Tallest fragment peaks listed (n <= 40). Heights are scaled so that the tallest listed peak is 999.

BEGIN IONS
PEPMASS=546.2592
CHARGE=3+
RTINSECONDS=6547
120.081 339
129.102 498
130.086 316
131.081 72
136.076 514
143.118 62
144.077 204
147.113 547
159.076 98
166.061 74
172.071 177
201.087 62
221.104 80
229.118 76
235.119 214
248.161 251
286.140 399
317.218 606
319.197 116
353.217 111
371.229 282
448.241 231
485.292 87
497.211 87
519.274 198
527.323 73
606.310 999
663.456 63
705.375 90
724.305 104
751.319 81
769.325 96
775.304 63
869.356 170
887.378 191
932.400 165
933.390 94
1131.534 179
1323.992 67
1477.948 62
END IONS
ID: [Carbamidomethyl]-GGTPHFDYVSAEATK
Confidence: likely
Peak annotations: 606.310 is y6 | 147.113 is y1 | 136.076 is immonium Y | 129.102 is y1-H2O | 120.081 is immonium F | 130.086 is y1-NH3 | 248.161 is y2 | 448.241 is y4 | 235.119 is internal PH | 144.077 is a2 | 519.274 is y5 | 172.071 is b2 | 319.197 is y3 | 159.076 is internal GT | 769.325 is b7 | 705.375 is y7 | 497.211 is internal PHFD | 751.319 is b7-H2O | 131.081 is internal GT-CO | 201.087 is internal AE

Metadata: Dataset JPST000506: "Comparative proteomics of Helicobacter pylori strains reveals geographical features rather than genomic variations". Recorded for this sample: organism: Helicobacter pylori. Proteolysis: trypsin.